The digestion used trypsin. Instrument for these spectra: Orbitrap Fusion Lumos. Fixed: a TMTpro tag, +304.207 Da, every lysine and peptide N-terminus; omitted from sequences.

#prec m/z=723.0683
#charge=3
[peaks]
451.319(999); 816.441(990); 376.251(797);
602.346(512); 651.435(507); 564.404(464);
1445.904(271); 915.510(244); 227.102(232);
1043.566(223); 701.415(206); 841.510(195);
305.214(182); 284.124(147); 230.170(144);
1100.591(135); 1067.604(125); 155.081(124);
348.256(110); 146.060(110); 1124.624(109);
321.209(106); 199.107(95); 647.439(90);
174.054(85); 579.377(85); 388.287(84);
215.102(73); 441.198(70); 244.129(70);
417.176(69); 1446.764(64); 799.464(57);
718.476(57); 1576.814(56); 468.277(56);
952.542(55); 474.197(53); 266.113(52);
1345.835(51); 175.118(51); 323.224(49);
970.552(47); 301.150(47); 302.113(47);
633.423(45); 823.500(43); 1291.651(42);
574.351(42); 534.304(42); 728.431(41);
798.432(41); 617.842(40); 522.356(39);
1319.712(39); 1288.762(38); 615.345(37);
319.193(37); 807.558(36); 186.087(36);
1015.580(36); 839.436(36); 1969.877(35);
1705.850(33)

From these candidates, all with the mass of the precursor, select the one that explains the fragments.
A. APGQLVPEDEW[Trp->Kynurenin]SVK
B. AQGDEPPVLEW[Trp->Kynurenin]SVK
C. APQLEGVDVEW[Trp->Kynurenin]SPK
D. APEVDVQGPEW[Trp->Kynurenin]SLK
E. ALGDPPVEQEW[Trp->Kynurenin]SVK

Selected: D, APEVDVQGPEW[Trp->Kynurenin]SLK. Compare the matched b and y ions: 2 for A, 2 for B, 2 for C, 15 for D and 2 for E.

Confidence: very likely
Fragment assignments: 451.319 = y1; 816.441 = b5; 376.251 = b1; 602.346 = b3; 651.435 = y3; 564.404 = y2; 915.510 = b6; 227.102 = internal-PE; 1043.566 = b7; 701.415 = b4; 841.510 = y4; 305.214 = intact tag; 284.124 = internal-GPE; 1100.591 = b8; 1067.604 = y6; 155.081 = internal-GP; 348.256 = a1; 1124.624 = y7; 199.107 = internal-PE-CO; 215.102 = internal-VD; 441.198 = internal-PEVD; 417.176 = internal-PEW[Trp->Kynurenin]; 952.542 = y5-H2O; 474.197 = internal-GPEW[Trp->Kynurenin]; 266.113 = internal-GPE-H2O; 970.552 = y5; 633.423 = y3-H2O; 823.500 = y4-H2O; 574.351 = a3; 534.304 = y6++; 798.432 = b5-H2O; 617.842 = y8-H2O++; 186.087 = internal-QG; 1015.580 = a7; 839.436 = y12-NH3++